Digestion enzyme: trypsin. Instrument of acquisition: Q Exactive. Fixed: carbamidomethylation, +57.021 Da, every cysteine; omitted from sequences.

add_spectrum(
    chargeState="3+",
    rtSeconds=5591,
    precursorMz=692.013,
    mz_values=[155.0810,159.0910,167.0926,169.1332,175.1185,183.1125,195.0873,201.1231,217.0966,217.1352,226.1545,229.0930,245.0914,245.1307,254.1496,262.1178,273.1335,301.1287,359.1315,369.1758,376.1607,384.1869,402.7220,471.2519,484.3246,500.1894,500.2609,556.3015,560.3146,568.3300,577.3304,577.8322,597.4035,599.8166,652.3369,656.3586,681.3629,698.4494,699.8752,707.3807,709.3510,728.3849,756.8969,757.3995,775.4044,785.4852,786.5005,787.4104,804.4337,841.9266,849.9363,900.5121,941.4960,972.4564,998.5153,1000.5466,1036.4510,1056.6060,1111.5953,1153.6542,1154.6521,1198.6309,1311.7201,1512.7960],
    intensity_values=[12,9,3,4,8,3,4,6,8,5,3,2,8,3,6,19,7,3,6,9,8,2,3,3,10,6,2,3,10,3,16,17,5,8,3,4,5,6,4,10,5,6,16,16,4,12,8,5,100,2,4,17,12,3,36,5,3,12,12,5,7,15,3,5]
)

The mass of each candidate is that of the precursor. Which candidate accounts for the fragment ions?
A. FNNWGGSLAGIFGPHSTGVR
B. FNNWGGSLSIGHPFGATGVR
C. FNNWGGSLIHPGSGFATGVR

Choice B, FNNWGGSLSIGHPFGATGVR. Matched b and y ions per candidate: 12 for A, 21 for B and 13 for C.

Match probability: 99%
Assigned peaks: 159.0910: immonium W; 167.0926: internal GH-CO; 175.1185: y1; 183.1125: internal SL-H2O; 195.0873: internal GH; 201.1231: internal SL; 229.0930: internal NN; 245.0914: b2-NH3; 262.1178: b2; 273.1335: internal NW-CO; 301.1287: internal NW; 359.1315: b3-NH3; 376.1607: b3; 402.7220: y8^2; 471.2519: y9^2; 556.3015: y11^2; 560.3146: y6; 599.8166: y12^2; 656.3586: y13^2; 699.8752: y14^2; 707.3807: y7; 728.3849: y15^2; 756.8969: y16^2; 757.3995: y16^2 13C; 787.4104: y8-NH3; 804.4337: y8; 849.9363: y17^2; 941.4960: y9; 998.5153: y10; 1111.5953: y11; 1198.6309: y12; 1311.7201: y13; 1512.7960: y16